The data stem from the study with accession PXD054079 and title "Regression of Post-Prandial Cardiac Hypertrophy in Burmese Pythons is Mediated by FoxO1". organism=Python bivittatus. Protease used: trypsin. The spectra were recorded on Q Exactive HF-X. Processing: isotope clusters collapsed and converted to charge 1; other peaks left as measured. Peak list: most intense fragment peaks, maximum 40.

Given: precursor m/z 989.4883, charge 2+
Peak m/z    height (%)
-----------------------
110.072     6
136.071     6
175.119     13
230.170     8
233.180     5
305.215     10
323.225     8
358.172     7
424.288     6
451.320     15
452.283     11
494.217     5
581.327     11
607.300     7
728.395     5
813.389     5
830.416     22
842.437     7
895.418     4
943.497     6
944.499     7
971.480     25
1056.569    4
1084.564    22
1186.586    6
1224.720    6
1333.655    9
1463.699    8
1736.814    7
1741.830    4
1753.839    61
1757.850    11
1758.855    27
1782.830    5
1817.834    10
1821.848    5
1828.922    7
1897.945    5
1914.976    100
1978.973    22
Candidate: [TMTpro]-FEFNEIPAM[Oxidation]FQER
Probability: 99%
Modifications: a TMTpro tag on the N-terminus and oxidation on M9; Chemical formula: C84[13C]7H133N19[15N]2O26S; Calculated monoisotopic mass: 1976.9627 Da; Error: -0.3 ppm; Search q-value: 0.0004; Order taken from the database: P7-E12
Assigned peaks: {"y1": 175.119, "tag ion": 305.215, "a1": 424.288, "b1": 452.283, "b2": 581.327, "b3": 728.395, "y7-CH4SO": 830.416, "b4": 842.437, "y8-CH4SO": 943.497, "b5": 971.480, "a6": 1056.569, "b6": 1084.564, "y10-CH4SO": 1186.586, "y11-CH4SO": 1333.655}